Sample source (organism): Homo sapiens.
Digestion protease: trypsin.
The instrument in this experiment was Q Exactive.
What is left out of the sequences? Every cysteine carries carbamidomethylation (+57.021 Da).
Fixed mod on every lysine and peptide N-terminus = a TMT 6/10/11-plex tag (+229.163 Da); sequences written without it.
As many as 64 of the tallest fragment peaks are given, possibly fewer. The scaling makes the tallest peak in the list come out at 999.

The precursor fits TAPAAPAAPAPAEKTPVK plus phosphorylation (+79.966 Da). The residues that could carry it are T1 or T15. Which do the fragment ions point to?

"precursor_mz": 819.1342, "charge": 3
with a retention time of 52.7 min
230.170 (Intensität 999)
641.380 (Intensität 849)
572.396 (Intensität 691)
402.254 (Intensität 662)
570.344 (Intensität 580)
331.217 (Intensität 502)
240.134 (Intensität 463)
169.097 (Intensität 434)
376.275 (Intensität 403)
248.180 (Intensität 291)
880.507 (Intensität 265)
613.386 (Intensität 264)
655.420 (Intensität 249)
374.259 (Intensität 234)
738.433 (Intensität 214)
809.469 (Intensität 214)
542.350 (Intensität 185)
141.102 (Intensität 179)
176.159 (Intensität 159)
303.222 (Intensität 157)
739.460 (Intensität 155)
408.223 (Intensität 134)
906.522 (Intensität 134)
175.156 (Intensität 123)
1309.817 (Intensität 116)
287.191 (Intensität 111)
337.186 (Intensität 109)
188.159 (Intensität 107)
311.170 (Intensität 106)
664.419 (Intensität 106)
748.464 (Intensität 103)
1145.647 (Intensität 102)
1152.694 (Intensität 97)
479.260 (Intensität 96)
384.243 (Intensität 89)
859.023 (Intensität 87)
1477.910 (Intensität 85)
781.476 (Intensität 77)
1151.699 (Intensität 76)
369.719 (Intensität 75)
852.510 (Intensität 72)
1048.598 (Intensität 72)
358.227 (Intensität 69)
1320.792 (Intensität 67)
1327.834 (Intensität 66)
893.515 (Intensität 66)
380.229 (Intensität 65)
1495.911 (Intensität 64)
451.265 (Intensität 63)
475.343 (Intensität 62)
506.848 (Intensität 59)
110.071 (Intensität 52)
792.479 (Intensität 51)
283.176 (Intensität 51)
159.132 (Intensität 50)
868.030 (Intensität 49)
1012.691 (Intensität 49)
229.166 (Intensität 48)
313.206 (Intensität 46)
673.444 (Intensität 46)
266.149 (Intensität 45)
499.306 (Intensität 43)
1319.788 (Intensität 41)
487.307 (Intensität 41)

There is a fit between b2 at 402.254, b4 at 570.344 and b5 at 641.380 and T15, and none between b2 at 402.254, b4 at 570.344 and b5 at 641.380 and T1. Result: site T15, TAPAAPAAPAPAEKT[+79.9663]PVK.

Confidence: 99%
Peak labels:
ion	m/z
int. AP-CO	141.102
int. AP	169.097
cleaved tag	230.170
int. APA	240.134
int. PAP	266.149
a1	303.222
int. APAA	311.170
b1	331.217
int. PAAP	337.186
a2	374.259
y1	376.275
b2-H2O	384.243
b2	402.254
int. PAAPA	408.223
y2	475.343
int. PAAPAA	479.260
int. EK	487.307
b3	499.306
y5-H3PO4^2	506.848
a4	542.350
b4	570.344
y3	572.396
a5	613.386
b5	641.380
y8-H3PO4^2	655.420
b6	738.433
y10-H3PO4^2	739.460
a7	781.476
b7	809.469
a8	852.510
y13-H3PO4^2	859.023
b8	880.507
b15-H3PO4^2	893.515
y5-H3PO4	1012.691
b10	1048.598
b11	1145.647
y8-H3PO4	1309.817
y10-H3PO4	1477.910